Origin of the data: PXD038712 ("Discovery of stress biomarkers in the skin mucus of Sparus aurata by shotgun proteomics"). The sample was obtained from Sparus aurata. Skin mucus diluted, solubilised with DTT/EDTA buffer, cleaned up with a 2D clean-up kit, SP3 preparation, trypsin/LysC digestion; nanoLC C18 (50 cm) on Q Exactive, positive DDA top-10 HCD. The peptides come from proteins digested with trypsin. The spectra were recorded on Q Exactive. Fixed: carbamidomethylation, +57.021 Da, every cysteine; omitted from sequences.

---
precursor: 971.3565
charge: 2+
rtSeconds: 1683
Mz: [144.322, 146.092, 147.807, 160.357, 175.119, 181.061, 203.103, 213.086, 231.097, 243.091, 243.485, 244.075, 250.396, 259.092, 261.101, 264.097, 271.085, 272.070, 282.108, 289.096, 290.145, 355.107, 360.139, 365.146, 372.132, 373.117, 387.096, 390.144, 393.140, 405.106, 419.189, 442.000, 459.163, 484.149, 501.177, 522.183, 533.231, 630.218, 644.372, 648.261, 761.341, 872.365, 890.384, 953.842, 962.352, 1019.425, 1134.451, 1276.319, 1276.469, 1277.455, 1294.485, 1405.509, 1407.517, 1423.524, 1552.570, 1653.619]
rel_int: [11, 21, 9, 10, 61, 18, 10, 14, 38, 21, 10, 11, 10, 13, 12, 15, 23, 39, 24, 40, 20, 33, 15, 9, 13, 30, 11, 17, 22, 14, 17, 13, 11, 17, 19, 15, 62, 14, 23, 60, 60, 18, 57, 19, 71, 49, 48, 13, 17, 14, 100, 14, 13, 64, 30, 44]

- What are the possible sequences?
  QCTEECDEELDNEDR
Estimated probability: 99%
Also possible: none

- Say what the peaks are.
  [(175.119, "y1 +R"), (290.145, "y2 +D"), (419.189, "y3 +E"), (533.231, "y4 +N"), (648.261, "y5 +D"), (761.341, "y6 +L"), (890.384, "y7 +E"), (1019.425, "y8 +E"), (1134.451, "y9 +D"), (1294.485, "y10 +C"), (1423.524, "y11 +E"), (1552.570, "y12 +E"), (1653.619, "y13 +T"), (289.096, "b2 +QC"), (390.144, "b3 +T"), (1277.455, "y10-NH3"), (1405.509, "y11-H2O"), (271.085, "b2-H2O"), (272.070, "b2-NH3"), (372.132, "b3-H2O"), (373.117, "b3-NH3"), (501.177, "b4-H2O"), (630.218, "b5-H2O"), (261.101, "a2"), (962.352, "parent-H2O²⁺"), (203.103, "TE-CO internal"), (213.086, "TE-H2O internal"), (231.097, "TE internal"), (259.092, "EE internal"), (360.139, "TEE internal"), (387.096, "ECD-H2O internal"), (405.106, "ECD internal")]

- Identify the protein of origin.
  14-3-3 domain-containing protein (ywhaz, A0A671TNW1), residues 29 to 43.

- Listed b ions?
  b2 and b3.

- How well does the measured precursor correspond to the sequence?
  The error is -0.8 ppm relative to the theoretical m/z of 971.3573.

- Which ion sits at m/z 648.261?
  Peak at m/z 648.261, assigned y5: the last 5 residues (DNEDR), charge 1+.